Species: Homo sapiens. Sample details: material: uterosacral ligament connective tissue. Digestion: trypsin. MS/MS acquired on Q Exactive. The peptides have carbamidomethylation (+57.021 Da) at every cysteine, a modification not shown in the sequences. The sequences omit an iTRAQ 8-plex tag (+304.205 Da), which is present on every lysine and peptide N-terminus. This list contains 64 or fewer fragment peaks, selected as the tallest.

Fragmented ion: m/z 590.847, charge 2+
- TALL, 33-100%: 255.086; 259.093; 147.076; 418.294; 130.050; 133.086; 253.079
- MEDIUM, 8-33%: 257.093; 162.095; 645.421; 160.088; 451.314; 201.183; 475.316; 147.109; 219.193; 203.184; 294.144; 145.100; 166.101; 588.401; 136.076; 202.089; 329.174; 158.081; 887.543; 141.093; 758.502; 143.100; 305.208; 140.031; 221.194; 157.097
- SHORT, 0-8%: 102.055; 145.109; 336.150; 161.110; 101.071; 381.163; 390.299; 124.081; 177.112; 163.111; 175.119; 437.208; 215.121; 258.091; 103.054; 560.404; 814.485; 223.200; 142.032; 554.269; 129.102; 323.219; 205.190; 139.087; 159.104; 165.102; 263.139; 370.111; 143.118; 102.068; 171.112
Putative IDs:
1. LGLGLEFQ [near certain, 99%]
Matched intensity: 26%
Bond coverage: 7 of 7
From protein: Non-selective voltage-gated ion channel VDAC1 (VDAC1, P21796)
Position in protein: 275-282
Termini: one end was not made by the enzyme
What each peak is: immonium Q = 101.071 | immonium E = 102.055 | y_1-NH3 = 130.050 | y_1 = 147.076 | y_2 = 294.144 | a_1 = 390.299 | b_1 = 418.294 | b_2 = 475.316 | a_3 = 560.404 | b_3 = 588.401 | b_4 = 645.421 | b_5 = 758.502 | b_6 = 887.543